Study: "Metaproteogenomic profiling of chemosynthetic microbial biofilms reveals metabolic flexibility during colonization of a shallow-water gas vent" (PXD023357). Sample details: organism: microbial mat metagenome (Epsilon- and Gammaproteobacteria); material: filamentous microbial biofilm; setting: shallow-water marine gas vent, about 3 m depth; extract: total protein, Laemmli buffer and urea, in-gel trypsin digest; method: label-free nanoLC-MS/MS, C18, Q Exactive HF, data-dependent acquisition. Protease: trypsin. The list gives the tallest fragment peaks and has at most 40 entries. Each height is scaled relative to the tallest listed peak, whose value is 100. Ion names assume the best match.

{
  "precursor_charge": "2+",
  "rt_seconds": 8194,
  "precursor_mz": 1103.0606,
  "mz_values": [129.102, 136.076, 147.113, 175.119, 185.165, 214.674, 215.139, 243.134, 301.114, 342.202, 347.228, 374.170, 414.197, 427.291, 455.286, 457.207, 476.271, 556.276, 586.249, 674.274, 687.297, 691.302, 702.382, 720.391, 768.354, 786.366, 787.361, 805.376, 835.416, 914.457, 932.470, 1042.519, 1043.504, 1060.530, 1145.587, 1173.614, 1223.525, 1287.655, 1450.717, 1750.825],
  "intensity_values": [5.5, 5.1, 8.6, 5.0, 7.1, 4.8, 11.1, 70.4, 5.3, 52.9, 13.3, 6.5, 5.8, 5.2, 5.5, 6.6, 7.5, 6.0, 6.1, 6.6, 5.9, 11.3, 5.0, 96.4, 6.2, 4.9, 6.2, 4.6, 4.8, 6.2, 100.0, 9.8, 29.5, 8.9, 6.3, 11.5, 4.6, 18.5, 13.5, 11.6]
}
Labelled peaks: y1 +K 147.113; y3 +TV 347.228; y4 +E 476.271; y6 +PF 720.391; y7 +D 835.416; y8 +P 932.470; y9 +Q 1060.530; y10 +L 1173.614; y11 +N 1287.655; y12 +Y 1450.717; y15 +GDQ 1750.825; b2 +LE 243.134; b3 +V 342.202; b4 +I 455.286; b10 1145.587; y1-18 129.102; y6-18 702.382; y8-18 914.457; y9-18 1042.519; y9-17 1043.504; a2 215.139; a4 427.291; GDQ internal 301.114; PFE internal 374.170; IGDQ internal 414.197; PDPF internal 457.207; PDPFE internal 586.249; PDPFET internal 687.297; immonium Y 136.076
Call: LEVIGDQYNLQPDPFETVK
Est. probability: 0.99
Mods: none | Elemental formula: C100H153N23O33 | Theoretical neutral mass: 2204.1001 Da | Precursor mass error: +3.0 ppm | Matched intensity: 89% | Backbone bonds with an ion: 13 of 18 | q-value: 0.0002 | Neutral mass: 2204.107 Da